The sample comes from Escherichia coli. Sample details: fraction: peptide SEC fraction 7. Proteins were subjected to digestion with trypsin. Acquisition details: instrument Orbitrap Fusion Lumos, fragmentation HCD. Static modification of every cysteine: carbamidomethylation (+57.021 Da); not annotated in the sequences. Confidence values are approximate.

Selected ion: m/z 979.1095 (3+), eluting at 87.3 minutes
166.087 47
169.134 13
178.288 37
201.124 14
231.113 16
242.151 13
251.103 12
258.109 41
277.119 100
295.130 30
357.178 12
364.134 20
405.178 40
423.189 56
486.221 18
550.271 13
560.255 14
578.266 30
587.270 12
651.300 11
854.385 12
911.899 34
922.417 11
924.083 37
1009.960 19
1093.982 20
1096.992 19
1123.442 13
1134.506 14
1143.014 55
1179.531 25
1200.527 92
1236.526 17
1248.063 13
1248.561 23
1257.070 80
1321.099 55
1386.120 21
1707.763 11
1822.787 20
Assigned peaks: 166.087 y(1); 242.151 internal IQ; 251.103 b(2); 258.109 internal QE; 277.119 y(2)-H2O; 295.130 y(2); 357.178 internal DIQ; 364.134 b(3)-H2O; 405.178 y(3)-H2O; 423.189 y(3); 486.221 internal DIQE; 550.271 a(5); 560.255 b(5)-H2O; 578.266 b(5); 587.270 internal PMMNI; 651.300 y(5); 1134.506 b(21)-NH3²⁺; 1143.014 b(21)²⁺; 1179.531 y(21)²⁺; 1200.527 b(22)²⁺; 1248.063 b(23)-H2O²⁺; 1248.561 b(23)-NH3²⁺; 1257.070 b(23)²⁺; 1321.099 b(24)²⁺
Assignment: YSMPVPMMNIINGGEHADNNVDIQEF
Estimated confidence: highly likely, 90%
Elemental formula: C126H191N33O42S3
Calculated monoisotopic mass: 2934.2987 Da
Mass error: +2.7 ppm
Share of listed intensity explained: 72%
Backbone bonds with an ion: 7 of 25
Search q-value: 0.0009
Organism: Escherichia coli
Termini: one end was not made by the enzyme
Residues the ladder does not order: Y1-S2, M3-V5, P6-V21